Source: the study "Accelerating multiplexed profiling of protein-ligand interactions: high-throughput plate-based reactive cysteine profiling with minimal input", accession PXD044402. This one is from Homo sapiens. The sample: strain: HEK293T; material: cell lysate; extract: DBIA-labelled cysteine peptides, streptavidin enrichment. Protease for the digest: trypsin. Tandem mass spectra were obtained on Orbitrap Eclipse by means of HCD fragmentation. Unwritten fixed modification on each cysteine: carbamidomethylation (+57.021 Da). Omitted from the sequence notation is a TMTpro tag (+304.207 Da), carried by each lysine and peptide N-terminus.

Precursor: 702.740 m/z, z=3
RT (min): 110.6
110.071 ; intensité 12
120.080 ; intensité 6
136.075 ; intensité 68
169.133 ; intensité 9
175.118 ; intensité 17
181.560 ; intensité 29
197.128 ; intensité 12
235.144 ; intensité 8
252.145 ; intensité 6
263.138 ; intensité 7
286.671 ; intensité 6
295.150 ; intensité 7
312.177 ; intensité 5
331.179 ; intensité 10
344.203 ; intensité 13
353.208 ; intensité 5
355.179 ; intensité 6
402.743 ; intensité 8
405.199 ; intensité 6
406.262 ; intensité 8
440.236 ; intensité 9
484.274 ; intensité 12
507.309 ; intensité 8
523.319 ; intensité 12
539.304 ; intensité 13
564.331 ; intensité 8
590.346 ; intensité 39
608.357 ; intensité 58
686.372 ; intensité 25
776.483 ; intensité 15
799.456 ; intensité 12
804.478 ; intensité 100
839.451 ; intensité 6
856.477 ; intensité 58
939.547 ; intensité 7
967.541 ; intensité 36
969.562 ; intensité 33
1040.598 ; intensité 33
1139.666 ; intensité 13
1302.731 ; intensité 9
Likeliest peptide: TTTPVYVALGIFVQHR
How sure: 0.99
Modified residues: only the fixed ones | Share of listed intensity explained: 84% | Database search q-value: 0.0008 | From protein: 5'-AMP-activated protein kinase subunit gamma-1 (PRKAG1, P54619) | Species: Homo sapiens | Order not fixed by the main ion series: P4-V5
Annotation: 804.478 is b5; 136.075 is Y immonium; 856.477 is y7; 608.357 is b3; 590.346 is b3-H2O; 967.541 is b6; 1040.598 is y9; 969.562 is y8; 686.372 is y5; 175.118 is y1; 776.483 is a5; 1139.666 is y10; 539.304 is y4; 799.456 is y6; 110.071 is H immonium; 197.128 is PV internal; 440.236 is y3; 1302.731 is y11; 169.133 is PV-CO internal; 507.309 is b2; 406.262 is b1; 235.144 is VY-CO internal; 295.150 is y2-NH3; 263.138 is VY internal; 939.547 is a6; 839.451 is y7-NH3; 120.080 is F immonium; 312.177 is y2